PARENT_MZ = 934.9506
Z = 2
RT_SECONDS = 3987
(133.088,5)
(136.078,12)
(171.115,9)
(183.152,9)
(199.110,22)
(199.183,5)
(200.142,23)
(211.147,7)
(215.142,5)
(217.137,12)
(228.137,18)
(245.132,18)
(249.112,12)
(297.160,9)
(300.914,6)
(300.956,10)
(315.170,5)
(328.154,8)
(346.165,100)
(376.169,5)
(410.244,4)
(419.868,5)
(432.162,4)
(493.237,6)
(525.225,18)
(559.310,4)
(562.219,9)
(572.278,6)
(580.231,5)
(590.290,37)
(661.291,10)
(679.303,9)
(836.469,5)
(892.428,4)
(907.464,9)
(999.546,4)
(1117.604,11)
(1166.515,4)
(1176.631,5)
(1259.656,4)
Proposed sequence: ETYADVMQLDIPFPTE
Match probability: 0.90
Mods: none
Theoretical neutral mass: 1867.8550 Da
Error: +16.9 ppm
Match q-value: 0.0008
Species: Carnobacterium divergens
Peak assignments: y3 = 346.165; y5 = 590.290; internal PT = 199.110; internal PF = 245.132; y2 = 249.112; Y immonium = 136.078; internal PF-CO = 217.137; b6-H2O = 661.291; b6 = 679.303; internal PT-CO = 171.115; b5-H2O = 562.219; internal IP-CO = 183.152; y3-H2O = 328.154; internal IP = 211.147; y4 = 493.237; y5-H2O = 572.278; b5 = 580.231; b10 = 1166.515

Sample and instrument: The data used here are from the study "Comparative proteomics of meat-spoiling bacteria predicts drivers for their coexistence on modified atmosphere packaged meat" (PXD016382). Sample conditions: material: bacterial cells; medium: meat simulation medium; time: exponential growth phase. Digest: trypsin. Acquisition: HCD on Q Exactive HF-X.